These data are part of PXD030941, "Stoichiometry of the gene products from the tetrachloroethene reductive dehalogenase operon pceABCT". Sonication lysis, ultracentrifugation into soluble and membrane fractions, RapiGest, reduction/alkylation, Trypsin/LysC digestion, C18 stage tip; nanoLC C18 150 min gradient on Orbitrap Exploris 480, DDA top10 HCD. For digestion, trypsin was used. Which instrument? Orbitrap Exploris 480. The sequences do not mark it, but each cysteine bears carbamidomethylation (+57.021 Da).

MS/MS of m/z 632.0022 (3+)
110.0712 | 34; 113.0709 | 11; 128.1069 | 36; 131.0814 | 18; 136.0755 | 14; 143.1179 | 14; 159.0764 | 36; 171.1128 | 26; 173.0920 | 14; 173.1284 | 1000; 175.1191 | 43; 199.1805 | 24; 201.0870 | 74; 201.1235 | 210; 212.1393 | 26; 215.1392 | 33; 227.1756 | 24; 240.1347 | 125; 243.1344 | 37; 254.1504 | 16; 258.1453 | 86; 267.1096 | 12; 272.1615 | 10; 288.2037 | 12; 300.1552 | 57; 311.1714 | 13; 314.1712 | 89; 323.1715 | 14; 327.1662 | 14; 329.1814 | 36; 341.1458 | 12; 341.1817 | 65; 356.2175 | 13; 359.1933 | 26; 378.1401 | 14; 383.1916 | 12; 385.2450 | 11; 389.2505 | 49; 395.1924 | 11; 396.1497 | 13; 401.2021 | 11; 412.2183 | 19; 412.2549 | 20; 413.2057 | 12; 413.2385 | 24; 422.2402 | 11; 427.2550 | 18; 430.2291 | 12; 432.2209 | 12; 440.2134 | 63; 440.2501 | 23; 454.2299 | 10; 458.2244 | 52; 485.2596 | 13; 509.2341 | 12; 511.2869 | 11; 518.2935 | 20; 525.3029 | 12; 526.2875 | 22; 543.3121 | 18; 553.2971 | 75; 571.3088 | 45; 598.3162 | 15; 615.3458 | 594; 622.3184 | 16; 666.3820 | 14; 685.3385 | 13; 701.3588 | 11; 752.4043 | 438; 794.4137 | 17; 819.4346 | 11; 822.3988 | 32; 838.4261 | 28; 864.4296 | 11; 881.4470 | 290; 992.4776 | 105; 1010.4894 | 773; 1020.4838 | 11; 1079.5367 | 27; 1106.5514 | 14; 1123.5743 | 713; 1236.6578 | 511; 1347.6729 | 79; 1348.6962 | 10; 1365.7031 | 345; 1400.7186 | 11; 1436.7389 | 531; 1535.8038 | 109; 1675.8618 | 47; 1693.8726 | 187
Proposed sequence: SIGTVAELIEEHPETLR
Estimated confidence: 99%
Modified residues: none | Molecular formula: C82H136N22O29 | Calculated mass: 1892.9844 Da | Intensity explained: 89% | Cleavages seen: 15 of 16 | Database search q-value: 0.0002 | Observed mass: 1892.985 Da | Specificity: one end was not made by the enzyme | Residues whose order the peaks leave open: S1-I2
Interpreted peaks:
- y1, 175.1191
- y2, 288.2037
- y3, 389.2505
- y4, 518.2935
- y5, 615.3458
- y6, 752.4043
- y7, 881.4470
- y8, 1010.4894
- y9, 1123.5743
- y10, 1236.6578
- y11, 1365.7031
- y12, 1436.7389
- y13, 1535.8038
- y15, 1693.8726
- b2, 201.1235
- b3, 258.1453
- b4, 359.1933
- y5-NH3, 598.3162
- y7-H2O^2, 432.2209
- y8-H2O, 992.4776
- y9-NH3, 1106.5514
- y15-H2O, 1675.8618
- b3-H2O, 240.1347
- b4-H2O, 341.1817
- b5-H2O, 440.2501
- b6-H2O, 511.2869
- a2, 173.1284
- GT-CO internal, 131.0814
- IG-CO internal, 143.1179
- GT internal, 159.0764
- IG internal, 171.1128
- AE-CO internal, 173.0920
- LI-CO internal, 199.1805
- AE internal, 201.0870
- TL internal, 215.1392
- LI internal, 227.1756
- EL internal, 243.1344
- IGT-H2O internal, 254.1504
- EH internal, 267.1096
- IGT internal, 272.1615
- VAE internal, 300.1552
- AEL internal, 314.1712
- GTVA internal, 329.1814
- ELI internal, 356.2175
- EEH-H2O internal, 378.1401
- EEH internal, 396.1497
- TVAE internal, 401.2021
- VAEL internal, 413.2385
- AELI internal, 427.2550
- ELIE internal, 485.2596
- IEEH internal, 509.2341
- H immonium, 110.0712